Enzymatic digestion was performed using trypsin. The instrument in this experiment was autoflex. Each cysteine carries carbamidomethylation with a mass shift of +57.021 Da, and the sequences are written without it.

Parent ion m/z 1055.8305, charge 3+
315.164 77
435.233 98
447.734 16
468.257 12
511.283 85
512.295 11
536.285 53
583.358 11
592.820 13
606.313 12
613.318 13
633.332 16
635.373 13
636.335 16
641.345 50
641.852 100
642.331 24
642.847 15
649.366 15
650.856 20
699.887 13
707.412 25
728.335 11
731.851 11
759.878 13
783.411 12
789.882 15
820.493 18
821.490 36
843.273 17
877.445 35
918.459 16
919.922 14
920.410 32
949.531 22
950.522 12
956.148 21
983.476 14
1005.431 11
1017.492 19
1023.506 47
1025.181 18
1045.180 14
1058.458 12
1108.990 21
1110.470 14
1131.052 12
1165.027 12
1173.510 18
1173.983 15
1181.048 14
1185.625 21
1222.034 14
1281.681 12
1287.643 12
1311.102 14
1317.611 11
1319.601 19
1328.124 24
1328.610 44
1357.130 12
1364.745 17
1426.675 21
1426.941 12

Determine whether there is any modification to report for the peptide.
Yes, it bears phosphorylation on T16.

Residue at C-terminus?
R, arginine.

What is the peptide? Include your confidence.
NSLPVPVLETYNTCDT[Phospho]PPPLNNLTPYR
Match probability: 90%
Other candidates: none close

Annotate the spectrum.
315.164,b3
435.233,y3
511.283,b5
536.285,y4
592.820,y10++
633.332,internal-PPPLNN
635.373,internal-PVPVLE
641.345,y11++
649.366,y5
707.412,b7
731.851,y12++
820.493,b8
877.445,y7
919.922,y15++
949.531,b9
1058.458,y17++
1108.990,y18++
1173.510,y19++
1181.048,y20-H3PO4++
1281.681,y11
1319.601,y22-NH3++
1328.124,y22++
1364.745,y12-H3PO4

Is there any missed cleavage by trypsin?
Zero missed sites.

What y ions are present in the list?
y3, y4, y5, y7, y10, y11, y12, y15, y17, y18, y19 and y22.

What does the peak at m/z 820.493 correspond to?
Peak at m/z 820.493, assigned b8: the first 8 residues (NSLPVPVL), charge 1+.